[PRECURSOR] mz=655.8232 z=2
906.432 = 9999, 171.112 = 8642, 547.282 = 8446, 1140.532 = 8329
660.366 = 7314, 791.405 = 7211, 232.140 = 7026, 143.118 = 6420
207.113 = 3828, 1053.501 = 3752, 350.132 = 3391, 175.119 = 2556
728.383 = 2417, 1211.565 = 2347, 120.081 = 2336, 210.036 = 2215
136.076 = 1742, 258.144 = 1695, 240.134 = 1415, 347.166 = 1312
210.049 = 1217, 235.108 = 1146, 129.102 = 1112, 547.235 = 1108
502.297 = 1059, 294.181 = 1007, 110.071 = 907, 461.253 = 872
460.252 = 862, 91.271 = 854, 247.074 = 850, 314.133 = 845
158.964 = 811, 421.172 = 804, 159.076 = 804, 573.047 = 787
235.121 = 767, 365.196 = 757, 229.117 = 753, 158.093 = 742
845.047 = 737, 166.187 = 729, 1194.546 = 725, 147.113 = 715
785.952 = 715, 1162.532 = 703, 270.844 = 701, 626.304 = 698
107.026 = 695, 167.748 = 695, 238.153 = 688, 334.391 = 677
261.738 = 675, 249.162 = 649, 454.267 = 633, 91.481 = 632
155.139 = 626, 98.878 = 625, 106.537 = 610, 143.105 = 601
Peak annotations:
m/z 120.081: imm(F)
m/z 143.118: a2
m/z 158.093: y1-17
m/z 159.076: AS internal
m/z 171.112: b2
m/z 175.119: y1
m/z 207.113: SF-28 internal
m/z 229.117: ID internal
m/z 232.140: y2
m/z 235.108: SF internal
m/z 240.134: b3-18
m/z 247.074: DM internal
m/z 258.144: b3
m/z 347.166: y3
m/z 350.132: SFD internal
m/z 421.172: ASFD internal
m/z 460.252: y4
m/z 547.282: y5
m/z 660.366: y6
m/z 791.405: y7
m/z 906.432: y8
m/z 1053.501: y9
m/z 1140.532: y10
m/z 1194.546: y11-17
m/z 1211.565: y11
Best hit: VASFDMLSIDGR, probability 99%
Mods: none
Chemical formula: C56H91N15O19S
Matched intensity: 75%
Bond coverage: 11 of 11
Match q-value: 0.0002
From protein: Exosortase/archaeosortase family protein (NCAV_0569, A0A2K5AQ47)
Location: 376-387
Neutral mass: 1309.632 Da
Residues the ladder does not order: none

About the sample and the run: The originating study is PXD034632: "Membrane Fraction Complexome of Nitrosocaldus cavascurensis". Sample from Candidatus Nitrosocaldus cavascurensis. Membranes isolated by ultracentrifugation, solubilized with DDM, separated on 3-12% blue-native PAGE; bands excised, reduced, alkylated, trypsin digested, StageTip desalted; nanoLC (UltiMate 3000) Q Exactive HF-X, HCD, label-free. Conditions of this sample: material: cell membrane fraction; medium: freshwater medium with 1 mM ammonium chloride and 1 mM pyruvate; setting: bioreactor batch culture at 68 °C, pH 7.0; extract: n-dodecyl-beta-D-maltoside solubilized membrane proteins, blue-native PAGE gel bands. Peptides were produced with trypsin as the protease. Fragments with a clear isotope pattern were recalculated as singly charged ions.